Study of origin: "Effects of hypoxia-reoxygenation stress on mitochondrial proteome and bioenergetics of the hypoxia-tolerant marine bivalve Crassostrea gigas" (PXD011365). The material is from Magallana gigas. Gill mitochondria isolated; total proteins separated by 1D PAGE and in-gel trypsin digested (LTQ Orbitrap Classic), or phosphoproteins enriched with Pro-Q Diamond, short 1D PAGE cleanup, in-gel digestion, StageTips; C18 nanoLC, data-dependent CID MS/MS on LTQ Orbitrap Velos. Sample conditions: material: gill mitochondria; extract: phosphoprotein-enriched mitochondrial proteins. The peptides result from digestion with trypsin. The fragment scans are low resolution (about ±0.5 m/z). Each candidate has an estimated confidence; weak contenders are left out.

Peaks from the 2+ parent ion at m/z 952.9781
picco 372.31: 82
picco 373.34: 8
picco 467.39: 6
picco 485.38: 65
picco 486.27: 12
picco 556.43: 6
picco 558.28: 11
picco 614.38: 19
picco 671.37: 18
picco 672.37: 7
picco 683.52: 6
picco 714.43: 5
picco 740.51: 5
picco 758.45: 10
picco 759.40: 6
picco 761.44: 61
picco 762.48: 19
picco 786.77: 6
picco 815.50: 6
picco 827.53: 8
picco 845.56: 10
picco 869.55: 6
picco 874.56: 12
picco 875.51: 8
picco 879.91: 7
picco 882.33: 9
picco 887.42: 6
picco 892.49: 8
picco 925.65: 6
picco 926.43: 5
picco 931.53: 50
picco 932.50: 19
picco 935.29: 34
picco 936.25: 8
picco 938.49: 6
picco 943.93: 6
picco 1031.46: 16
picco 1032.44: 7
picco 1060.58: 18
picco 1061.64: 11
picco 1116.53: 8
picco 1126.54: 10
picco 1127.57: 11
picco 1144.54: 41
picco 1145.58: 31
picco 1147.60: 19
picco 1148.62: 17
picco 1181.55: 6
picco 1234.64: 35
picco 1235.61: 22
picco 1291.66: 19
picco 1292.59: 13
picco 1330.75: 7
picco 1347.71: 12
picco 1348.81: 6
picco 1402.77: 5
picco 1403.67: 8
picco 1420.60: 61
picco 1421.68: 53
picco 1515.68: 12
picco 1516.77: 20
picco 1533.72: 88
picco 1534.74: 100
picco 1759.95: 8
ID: DAEELLSSEGIFELPQK (confidence 99%)
Modified residues: none
Chemical formula: C84H133N19O31
Monoisotopic mass: 1903.9415 Da
Bond coverage: 10 of 16
Protein match: BTB domain-containing protein (A0A8W8JZV6)
Protein's organism: Magallana gigas
Assigned peaks: 372.31 y3, 373.34 y3 isotope, 467.39 y4-H2O, 485.38 y4, 486.27 y4 isotope, 558.28 b5, 614.38 y5, 671.37 b6, 672.37 b6 isotope, 740.51 b7-H2O, 758.45 b7, 759.40 b7 isotope, 761.44 y6, 762.48 y6 isotope, 827.53 b8-H2O, 845.56 b8, 874.56 y7, 875.51 y7 isotope, 931.53 y8, 932.50 y8 isotope, 943.93 p-H2O++, 1031.46 b10, 1032.44 b10 isotope, 1060.58 y9, 1061.64 y9 isotope, 1116.53 a11, 1126.54 b11-H2O, 1127.57 b11-NH3, 1144.54 b11, 1145.58 b11 isotope, 1147.60 y10, 1148.62 y10 isotope, 1234.64 y11, 1235.61 y11 isotope, 1291.66 b12, 1292.59 b12 isotope, 1330.75 y12-NH3, 1347.71 y12, 1348.81 y12 isotope, 1402.77 b13-H2O, 1403.67 b13-NH3, 1420.60 b13, 1421.68 b13 isotope, 1515.68 b14-H2O, 1533.72 b14, 1534.74 b14 isotope